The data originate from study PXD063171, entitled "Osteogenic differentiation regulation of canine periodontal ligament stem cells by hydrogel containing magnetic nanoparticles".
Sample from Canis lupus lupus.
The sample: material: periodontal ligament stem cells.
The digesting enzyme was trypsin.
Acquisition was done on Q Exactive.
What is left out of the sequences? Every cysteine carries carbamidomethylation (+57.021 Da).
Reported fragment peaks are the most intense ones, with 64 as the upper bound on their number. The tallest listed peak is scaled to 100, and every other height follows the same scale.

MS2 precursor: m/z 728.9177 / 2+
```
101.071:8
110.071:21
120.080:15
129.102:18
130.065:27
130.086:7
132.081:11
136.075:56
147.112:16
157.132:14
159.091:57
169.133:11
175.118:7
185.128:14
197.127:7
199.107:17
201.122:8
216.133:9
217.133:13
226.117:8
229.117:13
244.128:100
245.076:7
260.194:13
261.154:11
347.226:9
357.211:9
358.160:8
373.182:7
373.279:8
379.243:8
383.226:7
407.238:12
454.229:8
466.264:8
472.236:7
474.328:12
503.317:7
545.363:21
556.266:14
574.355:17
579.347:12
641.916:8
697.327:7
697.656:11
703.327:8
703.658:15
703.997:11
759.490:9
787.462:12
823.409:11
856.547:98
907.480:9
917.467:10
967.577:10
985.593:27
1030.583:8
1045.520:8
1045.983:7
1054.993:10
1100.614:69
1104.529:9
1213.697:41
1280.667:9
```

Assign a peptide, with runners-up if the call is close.
- SGVLDEPTIATILK: 99%

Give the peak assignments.
129.10 y1-H2O | 130.09 y1-NH3 | 147.11 y1 | 157.13 int IA-CO | 185.13 int IA | 199.11 int PT | 201.12 int LD-CO | 216.13 a3 | 226.12 b3-H2O | 229.12 int LD | 244.13 b3 | 245.08 int DE | 260.19 y2 | 357.21 b4 | 358.16 int LDE | 373.28 y3 | 383.23 int PTIA | 454.23 b5-H2O | 472.24 b5 | 474.33 y4 | 545.36 y5 | 759.49 y7 | 856.55 y8 | 967.58 y9-H2O | 985.59 y9 | 1100.61 y10 | 1213.70 y11